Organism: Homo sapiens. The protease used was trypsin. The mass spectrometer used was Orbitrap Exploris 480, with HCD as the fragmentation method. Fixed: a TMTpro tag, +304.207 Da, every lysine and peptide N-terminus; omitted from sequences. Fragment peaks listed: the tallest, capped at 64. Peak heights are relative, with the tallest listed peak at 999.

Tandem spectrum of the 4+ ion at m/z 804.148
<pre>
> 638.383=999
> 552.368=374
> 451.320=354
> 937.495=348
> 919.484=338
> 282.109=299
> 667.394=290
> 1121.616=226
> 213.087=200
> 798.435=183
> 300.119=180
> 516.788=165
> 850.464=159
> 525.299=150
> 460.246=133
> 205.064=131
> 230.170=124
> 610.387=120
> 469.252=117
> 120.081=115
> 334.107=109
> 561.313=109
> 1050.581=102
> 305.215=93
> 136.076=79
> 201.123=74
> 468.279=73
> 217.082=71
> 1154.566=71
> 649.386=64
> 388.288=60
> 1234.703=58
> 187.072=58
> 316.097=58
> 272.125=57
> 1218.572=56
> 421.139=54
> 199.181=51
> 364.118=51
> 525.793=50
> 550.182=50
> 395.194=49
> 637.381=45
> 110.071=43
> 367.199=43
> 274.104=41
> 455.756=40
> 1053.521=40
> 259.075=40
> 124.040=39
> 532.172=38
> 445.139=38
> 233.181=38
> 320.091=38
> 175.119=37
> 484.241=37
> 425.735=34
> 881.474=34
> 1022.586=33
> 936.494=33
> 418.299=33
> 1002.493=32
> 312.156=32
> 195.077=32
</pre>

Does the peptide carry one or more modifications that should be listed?
Yes, it is modified: oxidation on M13 and oxidation on M20.

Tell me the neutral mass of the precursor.
Computed: 3212.563 Da. Method: (m/z − 1.00728) × 4.

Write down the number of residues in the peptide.
A total of 24 residues.

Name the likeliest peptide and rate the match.
YGLPDSLAILSEM(+15.99)GEVTDGM(+15.99)MDTK
Certainty: very likely

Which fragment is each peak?
638.383  b3
552.368  y2
451.320  y1
937.495  b6
919.484  b6-H2O
282.109  internal PDS-H2O
667.394  y3
1121.616  b8
213.087  internal PD
798.435  y4
300.119  internal PDS
850.464  b5
525.299  b2
205.064  internal M(+15.99)G
610.387  a3
334.107  internal EM(+15.99)G
1050.581  b7
305.215  cleaved tag
136.076  imm Y
201.123  internal SL
468.279  b1
217.082  internal SE
1154.566  y8-CH4SO
649.386  y3-H2O
1234.703  b9
187.072  internal GE
316.097  internal EM(+15.99)G-H2O
1218.572  y8
421.139  internal SEM(+15.99)G
364.118  internal SEM(+15.99)
274.104  internal TDG
1053.521  y7-CH4SO
320.091  internal DGM(+15.99)
484.241  internal PDSLA
881.474  y5-CH4SO
1022.586  a7
1002.493  y6

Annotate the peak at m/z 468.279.
m/z 468.279 = b1; the first residue (Y), charge 1+.

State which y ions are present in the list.
y1, y2, y3, y4, y6 and y8.

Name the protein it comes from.
PAT complex subunit CCDC47 (CCDC47, Q96A33), residues 293 to 316.